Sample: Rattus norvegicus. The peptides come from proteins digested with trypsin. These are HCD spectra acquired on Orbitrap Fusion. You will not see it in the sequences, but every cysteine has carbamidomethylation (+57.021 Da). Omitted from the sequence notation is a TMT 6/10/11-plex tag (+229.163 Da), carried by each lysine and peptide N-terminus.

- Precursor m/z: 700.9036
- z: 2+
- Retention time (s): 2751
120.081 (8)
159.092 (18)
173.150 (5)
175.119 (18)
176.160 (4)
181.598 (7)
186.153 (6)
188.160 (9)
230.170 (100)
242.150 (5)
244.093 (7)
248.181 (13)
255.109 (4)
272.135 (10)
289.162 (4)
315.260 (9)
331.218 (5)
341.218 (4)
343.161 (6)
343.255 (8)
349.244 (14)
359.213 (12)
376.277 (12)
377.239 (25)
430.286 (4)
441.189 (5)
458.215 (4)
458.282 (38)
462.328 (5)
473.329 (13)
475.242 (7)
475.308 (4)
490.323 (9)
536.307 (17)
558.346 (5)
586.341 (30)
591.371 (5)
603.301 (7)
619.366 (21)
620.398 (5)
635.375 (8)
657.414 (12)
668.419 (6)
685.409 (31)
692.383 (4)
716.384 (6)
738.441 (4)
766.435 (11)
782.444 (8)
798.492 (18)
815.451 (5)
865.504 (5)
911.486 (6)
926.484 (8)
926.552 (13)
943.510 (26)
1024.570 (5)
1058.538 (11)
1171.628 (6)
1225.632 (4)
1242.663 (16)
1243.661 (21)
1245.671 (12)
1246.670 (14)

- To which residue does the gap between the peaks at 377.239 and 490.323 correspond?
  Delta = 113.084; match: leucine or isoleucine (L/I) (residue mass 113.084).

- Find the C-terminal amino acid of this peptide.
  The residue is lysine (K).

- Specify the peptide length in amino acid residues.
  A total of 7 residues.

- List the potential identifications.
  FIEFVCK - firm, 99%

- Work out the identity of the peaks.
  y1 376.277
y2 536.307
y3 635.375
y4 782.444
y5 911.486
y6 1024.570
b1 377.239
b2 490.323
b3 619.366
b4 766.435
b5 865.504
a1 349.244
a2 462.328
a3 591.371
a4 738.441
immonium F 120.081
cleaved tag 230.170
Probably mixed in: LDQVLQWNR (2+), giving y1 175.119, y2 289.162, b2 458.282, y3 475.242, b3 586.341, y4 603.301, b4 685.409, y5 716.384, b5 798.492, y6 815.451, b6 926.552, y7 943.510, y8 1058.538